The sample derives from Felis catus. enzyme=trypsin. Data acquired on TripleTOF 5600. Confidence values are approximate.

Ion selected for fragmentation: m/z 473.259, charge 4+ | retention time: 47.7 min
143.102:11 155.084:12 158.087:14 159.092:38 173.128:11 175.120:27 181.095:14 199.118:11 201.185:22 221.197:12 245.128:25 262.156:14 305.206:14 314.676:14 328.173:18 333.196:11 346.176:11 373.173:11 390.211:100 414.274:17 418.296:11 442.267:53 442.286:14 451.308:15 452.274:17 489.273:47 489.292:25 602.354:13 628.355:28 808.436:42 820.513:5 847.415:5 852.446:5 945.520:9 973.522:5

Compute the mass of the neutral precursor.
Neutral mass = 4 × (m/z − 1.00728) = 1889.007 Da.

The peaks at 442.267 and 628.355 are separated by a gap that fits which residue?
For a gap of 186.088, the match is tryptophan (W), with residue mass 186.079.

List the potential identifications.
(+304.21)-HWPTFISDIVGASR
P(correct): 99%

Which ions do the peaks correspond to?
159.092: W immonium
175.120: y1
245.128: y2-NH3
262.156: y2
314.676: b2++
346.176: internal PTF
390.211: y4
414.274: a1
442.267: b1
489.273: y5
602.354: y6
628.355: b2
808.436: b4-H2O
945.520: p++
973.522: b5

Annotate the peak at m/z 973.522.
m/z 973.522 corresponds to b5, i.e. the first 5 residues (HWPTF), charge 1+.

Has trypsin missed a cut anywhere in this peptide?
No site was missed.